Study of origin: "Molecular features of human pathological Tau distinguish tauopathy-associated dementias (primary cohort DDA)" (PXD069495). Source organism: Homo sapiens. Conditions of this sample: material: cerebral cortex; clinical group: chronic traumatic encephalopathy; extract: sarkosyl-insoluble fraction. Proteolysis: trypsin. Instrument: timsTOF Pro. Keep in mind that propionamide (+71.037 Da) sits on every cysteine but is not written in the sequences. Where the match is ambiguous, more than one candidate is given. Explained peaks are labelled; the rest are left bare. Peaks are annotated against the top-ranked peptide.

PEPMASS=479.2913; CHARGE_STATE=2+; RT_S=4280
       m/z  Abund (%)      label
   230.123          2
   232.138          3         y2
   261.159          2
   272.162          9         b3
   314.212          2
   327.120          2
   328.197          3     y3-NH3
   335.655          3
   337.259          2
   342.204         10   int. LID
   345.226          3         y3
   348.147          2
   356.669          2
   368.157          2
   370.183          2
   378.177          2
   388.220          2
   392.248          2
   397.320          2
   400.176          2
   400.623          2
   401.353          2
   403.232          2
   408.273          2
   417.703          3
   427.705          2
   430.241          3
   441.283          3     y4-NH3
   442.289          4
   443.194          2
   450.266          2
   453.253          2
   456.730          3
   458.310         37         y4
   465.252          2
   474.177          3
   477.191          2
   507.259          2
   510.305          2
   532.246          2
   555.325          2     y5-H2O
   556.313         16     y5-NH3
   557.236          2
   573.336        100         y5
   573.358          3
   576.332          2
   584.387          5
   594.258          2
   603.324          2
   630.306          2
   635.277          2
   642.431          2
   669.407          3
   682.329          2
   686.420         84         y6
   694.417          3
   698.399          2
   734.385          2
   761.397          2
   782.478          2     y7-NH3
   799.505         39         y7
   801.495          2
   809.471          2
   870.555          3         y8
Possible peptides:
1. SALIDLLGR [confident, 99%]
Modifications: none
Formula: C42H76N12O13
Precursor mass error: +2.7 ppm
Backbone bonds with an ion: 7 of 8
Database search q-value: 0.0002
Precursor neutral mass: 956.568 Da
Termini: one end was not made by the enzyme
Order not shown by the fragments: G8-R9